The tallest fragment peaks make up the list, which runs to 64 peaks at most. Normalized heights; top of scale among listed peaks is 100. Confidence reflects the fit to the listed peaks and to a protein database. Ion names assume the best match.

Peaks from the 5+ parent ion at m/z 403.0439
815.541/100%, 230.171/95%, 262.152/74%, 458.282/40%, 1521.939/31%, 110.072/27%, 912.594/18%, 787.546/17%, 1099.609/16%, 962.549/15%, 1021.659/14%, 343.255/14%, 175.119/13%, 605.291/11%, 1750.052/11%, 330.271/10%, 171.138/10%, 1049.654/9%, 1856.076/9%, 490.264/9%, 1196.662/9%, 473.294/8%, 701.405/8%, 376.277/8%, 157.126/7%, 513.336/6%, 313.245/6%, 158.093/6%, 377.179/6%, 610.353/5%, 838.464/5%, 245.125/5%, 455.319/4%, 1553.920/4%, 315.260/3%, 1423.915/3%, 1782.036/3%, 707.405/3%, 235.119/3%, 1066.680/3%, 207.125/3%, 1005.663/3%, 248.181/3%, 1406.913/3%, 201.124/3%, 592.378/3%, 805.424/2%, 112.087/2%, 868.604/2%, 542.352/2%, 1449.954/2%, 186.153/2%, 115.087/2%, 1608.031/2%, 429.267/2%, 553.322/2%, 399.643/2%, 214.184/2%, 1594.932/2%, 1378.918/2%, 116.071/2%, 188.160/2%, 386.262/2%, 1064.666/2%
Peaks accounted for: 175.119 y1 +R, 262.152 y2 +S, 377.179 y3 +D, 490.264 y4 +L, 605.291 y5 +D, 962.549 y6 +K[TMT6plex], 1099.609 y7 +H, 1196.662 y8 +P, 1553.920 y9 +K[TMT6plex], 343.255 b1 +[TMT6plex]-L, 458.282 b2 +D, 815.541 b3 +K[TMT6plex], 912.594 b4 +P, 1049.654 b5 +H, 1406.913 b6 +K[TMT6plex], 1521.939 b7 +D, 1750.052 b9 +LD, 158.093 y1-NH3, 245.125 y2-NH3, 315.260 a1, 787.546 a3, 1021.659 a5, 1378.918 a6, 399.643 parent-NH3^5, 207.125 int PH-CO, 235.119 int PH, 455.319 int K[TMT6plex]P, 473.294 int DK[TMT6plex], 592.378 int K[TMT6plex]PH, 610.353 int HK[TMT6plex]D, 701.405 int K[TMT6plex]DLD, 707.405 int DK[TMT6plex]PH, 110.072 imm(H), 112.087 imm(R-NH3), 230.171 cleaved tag
Top hit: [TMT6plex]-LDK[TMT6plex]PHK[TMT6plex]DLDSR
Match probability: 99%
Modified residues: a TMT 6/10/11-plex tag on the N-terminus, a TMT 6/10/11-plex tag on K3 and a TMT 6/10/11-plex tag on K6
Molecular formula: C80[13C]12H154N21[15N]3O25
Calculated mass: 2010.1831 Da
Error: +0.0 ppm
Bonds covered: 10 of 10
Source protein: Zinc finger MYM-type protein 4 (ZMYM4, Q5VZL5)
Organism: Homo sapiens
Precursor neutral mass: 2010.183 Da

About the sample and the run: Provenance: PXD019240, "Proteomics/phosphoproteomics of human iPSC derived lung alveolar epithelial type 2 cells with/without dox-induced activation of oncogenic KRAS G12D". The sample analysed here came from Homo sapiens. Sample details: strain: iPSC line with NKX2-1 GFP and SFTPC tdTomato reporters; material: iPSC-derived alveolar epithelial type 2 cells; genotype: doxycycline-inducible KRAS G12D in AAVS1; extract: whole proteome; tmt mix: doxycycline vs vehicle. The digest was prepared with trypsin. MS instrument: Q Exactive HF-X. Multiply charged fragments may be listed at their singly charged m/z, since the data were charge-deconvoluted.